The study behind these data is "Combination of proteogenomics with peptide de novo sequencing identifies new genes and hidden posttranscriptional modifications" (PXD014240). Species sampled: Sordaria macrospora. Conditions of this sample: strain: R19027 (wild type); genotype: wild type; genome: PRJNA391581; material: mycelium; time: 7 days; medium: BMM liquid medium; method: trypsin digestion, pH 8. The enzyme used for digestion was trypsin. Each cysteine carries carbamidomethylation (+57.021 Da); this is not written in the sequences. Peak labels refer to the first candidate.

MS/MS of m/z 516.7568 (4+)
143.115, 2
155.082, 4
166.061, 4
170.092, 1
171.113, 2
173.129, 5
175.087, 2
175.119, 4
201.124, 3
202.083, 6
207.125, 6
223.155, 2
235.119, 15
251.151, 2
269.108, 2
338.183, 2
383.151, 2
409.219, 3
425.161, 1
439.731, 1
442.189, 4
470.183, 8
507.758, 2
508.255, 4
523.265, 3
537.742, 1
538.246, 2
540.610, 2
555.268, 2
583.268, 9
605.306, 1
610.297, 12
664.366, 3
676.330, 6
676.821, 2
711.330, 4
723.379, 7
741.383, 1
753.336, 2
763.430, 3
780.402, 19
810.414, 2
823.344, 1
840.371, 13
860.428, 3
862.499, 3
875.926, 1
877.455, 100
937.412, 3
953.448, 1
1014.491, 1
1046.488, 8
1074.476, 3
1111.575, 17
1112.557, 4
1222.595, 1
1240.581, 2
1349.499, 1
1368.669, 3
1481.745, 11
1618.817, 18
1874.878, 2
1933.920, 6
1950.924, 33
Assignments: 175.119 y1 +R | 338.183 y2 +Y | 409.219 y3 +A | 523.265 y4 +N | 610.297 y5 +S | 723.379 y6 +L | 780.402 y7 +G | 877.455 y8 +P | 507.758 y9^2+ +H | 1111.575 y10 +P | 1368.669 y12 +QE | 1481.745 y13 +I | 741.383 y13^2+ | 1618.817 y14 +H | 1950.924 y17 +SNM | 201.124 b2 +LS | 583.268 b5 +NMH | 953.448 b8 +IQE | 860.428 y8-NH3 | 1222.595 y11-H2O | 676.330 y12-NH3^2+ | 1933.920 y17-NH3 | 173.129 a2 | 555.268 a5 | 155.082 int PG | 171.113 int GL | 202.083 int SN | 207.125 int PH-CO | 223.155 int HI-CO | 235.119 int PH | 251.151 int HI | 269.108 int MH | 383.151 int NMH | 470.183 int SNMH | 508.255 int HIQE
Best match: LSNMHIQEPHPGLSNAYR (very strong)
PTMs: none | Formula: C89H138N28O27S | Calculated mass: 2063.0007 Da | Intensity explained: 80% | Protein: Vacuolar protein sorting-associated protein 17 (SMACR_07366, A0A8S8ZS11) | Organism: Sordaria macrospora | Neutral mass: 2062.998 Da | Order taken from the database: N3-M4, Q7-E8